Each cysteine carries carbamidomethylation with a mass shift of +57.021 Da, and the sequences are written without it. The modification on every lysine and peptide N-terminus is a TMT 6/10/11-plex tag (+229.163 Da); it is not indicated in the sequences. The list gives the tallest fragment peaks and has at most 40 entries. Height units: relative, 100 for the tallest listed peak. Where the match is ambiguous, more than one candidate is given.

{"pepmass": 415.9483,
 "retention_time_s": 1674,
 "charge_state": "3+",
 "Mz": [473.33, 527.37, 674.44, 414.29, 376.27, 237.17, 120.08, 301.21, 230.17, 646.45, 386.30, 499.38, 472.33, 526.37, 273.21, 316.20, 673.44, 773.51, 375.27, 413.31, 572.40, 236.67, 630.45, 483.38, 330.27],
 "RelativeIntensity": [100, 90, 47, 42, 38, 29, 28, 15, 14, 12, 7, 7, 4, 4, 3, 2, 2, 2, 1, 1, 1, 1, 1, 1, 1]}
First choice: AILFVPK
Est. probability: 99%
Could also be: -
Modifications: only the fixed ones
Molecular formula: C56[13C]8H106N10[15N]2O12
Calculated monoisotopic mass: 1244.8262 Da
Precursor error: -2.5 ppm
Share of listed intensity explained: 96%
Bonds covered: 6 of 6
Protein: Heat shock protein hsp90-like protein (CTHT_0068330, G0SH15)
Species: Chaetomium thermophilum
Neutral mass: 1244.823 Da
Order not fixed by the main ion series: none
Ions assigned: 120.08 immonium F, 230.17 tag ion, 237.17 y2++, 273.21 a1, 301.21 b1, 376.27 y1, 386.30 a2, 414.29 b2, 473.33 y2, 499.38 a3, 527.37 b3, 572.40 y3, 646.45 a4, 674.44 b4, 773.51 b5

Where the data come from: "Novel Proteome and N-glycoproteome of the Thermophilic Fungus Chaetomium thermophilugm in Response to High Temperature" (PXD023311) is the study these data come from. The origin of the sample is Thermochaetoides thermophila. Sample details: strain: CGMCC 3.17990; material: mycelium; medium: CCM medium; time: 3 days growth; temperature: 30, 50 and 55 °C mixed in one TMT set; fraction: 18. The sample was digested using trypsin. Instrument: Q Exactive Plus, HCD.